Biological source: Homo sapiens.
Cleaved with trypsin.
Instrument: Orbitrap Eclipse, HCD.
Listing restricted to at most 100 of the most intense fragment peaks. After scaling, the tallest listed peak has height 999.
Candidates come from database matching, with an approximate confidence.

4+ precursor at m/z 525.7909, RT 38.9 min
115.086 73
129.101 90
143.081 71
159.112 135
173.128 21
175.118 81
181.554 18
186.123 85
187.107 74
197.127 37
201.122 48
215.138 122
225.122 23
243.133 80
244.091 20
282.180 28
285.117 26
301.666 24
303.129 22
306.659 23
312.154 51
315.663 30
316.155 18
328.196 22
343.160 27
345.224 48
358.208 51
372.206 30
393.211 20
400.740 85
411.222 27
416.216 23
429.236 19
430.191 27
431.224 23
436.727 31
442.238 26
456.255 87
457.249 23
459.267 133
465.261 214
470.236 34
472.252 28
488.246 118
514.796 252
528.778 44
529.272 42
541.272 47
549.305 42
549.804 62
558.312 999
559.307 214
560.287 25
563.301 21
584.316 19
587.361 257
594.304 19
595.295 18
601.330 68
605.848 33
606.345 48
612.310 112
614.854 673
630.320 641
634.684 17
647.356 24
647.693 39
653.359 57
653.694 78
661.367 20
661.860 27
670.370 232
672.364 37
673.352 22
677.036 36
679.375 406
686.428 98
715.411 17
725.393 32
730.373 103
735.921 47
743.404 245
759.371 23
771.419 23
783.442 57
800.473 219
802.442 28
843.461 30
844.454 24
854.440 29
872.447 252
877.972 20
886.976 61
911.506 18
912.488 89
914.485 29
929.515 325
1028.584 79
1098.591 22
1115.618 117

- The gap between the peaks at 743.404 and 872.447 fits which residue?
  Here the gap is 129.043, a match for glutamate (E) with its residue mass of 129.043.

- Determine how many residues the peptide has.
  Number of residues: 21.

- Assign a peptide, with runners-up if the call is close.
  AAGKSGSALELSVENVKNGIR (confidence 99%)

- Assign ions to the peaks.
  115.086 = a2+; 143.081 = b2+; 159.112 = internal SV-CO; 173.128 = internal LS-CO; 175.118 = y1+; 186.123 = internal GK; 187.107 = internal SV; 201.122 = internal LS; 215.138 = internal LE-CO; 225.122 = internal LE-H2O; 243.133 = internal LE; 244.091 = internal EN; 303.129 = internal SGSA; 306.659 = b8-H2O++; 315.663 = b8++; 328.196 = b4+; 343.160 = internal VEN; 345.224 = y3+; 372.206 = b9++; 400.740 = y7++; 429.236 = internal ELSV; 430.191 = internal SVEN; 436.727 = b10++; 442.238 = y4-NH3+; 456.255 = y8-H2O++; 459.267 = y4+; 465.261 = y8++; 472.252 = b6+; 514.796 = y9++; 541.272 = b7-H2O+; 549.305 = y10-H2O++; 549.804 = y10-NH3++; 558.312 = y10++; 587.361 = y5+; 605.848 = y11-H2O++; 606.345 = y11-NH3++; 612.310 = b8-H2O+; 614.854 = y11++; 630.320 = b8+; 653.359 = y19+++; 653.694 = y19+++ M+1; 670.370 = y12-H2O++; 677.036 = y20+++; 679.375 = y12++; 686.428 = y6+; 715.411 = a9+; 725.393 = b9-H2O+; 735.921 = y13++; 743.404 = b9+; 783.442 = y7-NH3+; 800.473 = y7+; 843.461 = y16++; 844.454 = a10+; 854.440 = b10-H2O+; 872.447 = b10+; 877.972 = y17-H2O++; 886.976 = y17++; 911.506 = y8-H2O+; 912.488 = y8-NH3+; 929.515 = y8+; 1028.584 = y9+; 1098.591 = y10-NH3+; 1115.618 = y10+

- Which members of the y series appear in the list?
  y1, y3, y4, y5, y6, y7, y8, y9, y10, y11, y12, y13, y16, y17, y19 and y20.

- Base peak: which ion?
  The peak at m/z 558.312 comes from y10++, that is, the last 10 residues (SVENVKNGIR), charge 2+.